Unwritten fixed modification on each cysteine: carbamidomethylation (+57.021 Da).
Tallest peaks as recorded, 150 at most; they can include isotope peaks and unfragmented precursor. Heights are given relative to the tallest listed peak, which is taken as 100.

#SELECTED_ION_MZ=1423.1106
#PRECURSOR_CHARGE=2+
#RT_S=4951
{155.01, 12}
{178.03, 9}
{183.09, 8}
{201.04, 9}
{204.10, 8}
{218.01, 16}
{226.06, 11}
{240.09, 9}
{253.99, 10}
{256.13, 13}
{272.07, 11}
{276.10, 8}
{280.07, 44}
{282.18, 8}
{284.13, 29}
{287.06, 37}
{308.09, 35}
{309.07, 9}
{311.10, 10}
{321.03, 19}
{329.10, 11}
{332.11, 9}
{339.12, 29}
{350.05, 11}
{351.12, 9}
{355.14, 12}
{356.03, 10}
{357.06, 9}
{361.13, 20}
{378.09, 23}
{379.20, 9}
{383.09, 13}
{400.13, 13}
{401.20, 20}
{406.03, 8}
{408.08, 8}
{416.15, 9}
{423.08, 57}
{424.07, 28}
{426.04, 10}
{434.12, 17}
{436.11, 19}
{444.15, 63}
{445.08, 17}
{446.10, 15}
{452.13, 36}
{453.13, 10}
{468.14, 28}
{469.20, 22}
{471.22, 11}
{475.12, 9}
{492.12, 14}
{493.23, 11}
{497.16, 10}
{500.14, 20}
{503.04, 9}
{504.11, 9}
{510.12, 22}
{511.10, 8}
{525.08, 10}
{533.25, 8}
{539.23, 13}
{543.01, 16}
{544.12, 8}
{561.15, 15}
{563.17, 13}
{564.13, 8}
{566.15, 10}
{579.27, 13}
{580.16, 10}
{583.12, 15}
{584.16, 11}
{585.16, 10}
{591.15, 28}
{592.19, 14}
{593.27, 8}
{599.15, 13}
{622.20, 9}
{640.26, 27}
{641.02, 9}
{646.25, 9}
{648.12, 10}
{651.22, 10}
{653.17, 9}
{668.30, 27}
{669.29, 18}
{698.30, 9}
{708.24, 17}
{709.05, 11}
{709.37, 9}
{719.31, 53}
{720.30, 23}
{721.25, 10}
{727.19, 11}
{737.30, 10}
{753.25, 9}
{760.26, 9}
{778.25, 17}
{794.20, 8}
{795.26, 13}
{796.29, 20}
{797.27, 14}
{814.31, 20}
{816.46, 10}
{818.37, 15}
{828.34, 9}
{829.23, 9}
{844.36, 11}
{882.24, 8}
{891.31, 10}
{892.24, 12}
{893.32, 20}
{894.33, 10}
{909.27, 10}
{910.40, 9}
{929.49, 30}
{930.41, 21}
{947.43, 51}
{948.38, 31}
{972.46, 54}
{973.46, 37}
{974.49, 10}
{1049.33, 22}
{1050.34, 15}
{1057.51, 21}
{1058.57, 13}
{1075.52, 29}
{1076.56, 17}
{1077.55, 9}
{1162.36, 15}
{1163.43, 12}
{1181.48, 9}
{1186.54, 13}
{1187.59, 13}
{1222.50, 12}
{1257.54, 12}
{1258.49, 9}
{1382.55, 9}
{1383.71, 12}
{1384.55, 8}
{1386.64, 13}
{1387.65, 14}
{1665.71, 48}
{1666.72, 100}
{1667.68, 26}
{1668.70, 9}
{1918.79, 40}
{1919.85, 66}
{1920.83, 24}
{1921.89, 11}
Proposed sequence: GCCFDSSIPGVPWCFKPLQEAECT
Confidence: near certain
Alternatives: none close
Molecular formula: C123H181N31O39S4
Precursor mass error: +1.8 ppm
Share of listed intensity explained: 23%
Bond coverage: 14 of 23
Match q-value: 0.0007
Neutral mass: 2844.207 Da
Cleavage: one end was not made by the enzyme
Fragment ions: 719.31 [y6-H2O], 947.43 [y8], 1665.71 [y13], 280.07 [y2], 1918.79 [y16], 948.38 [y8 13C], 1075.52 [y9], 640.26 [b5], 720.30 [y6-H2O 13C], 378.09 [b3], 1057.51 [y9-H2O], 814.31 [b7], 796.29 [b7-H2O], 1076.56 [y9 13C], 218.01 [b2], 1162.36 [b11-H2O], 1058.57 [y9-H2O 13C], 1222.50 [y10], 1163.43 [b11-H2O 13C], 727.19 [b6], 350.05 [a3], 737.30 [y6], 909.27 [b8-H2O], 525.08 [b4], 497.16 [a4], 622.20 [b5-H2O], 1382.55 [y11]

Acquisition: The enzyme used for digestion was trypsin. Fragmentation was done with HCD. Fragment tolerance: 0.5 m/z.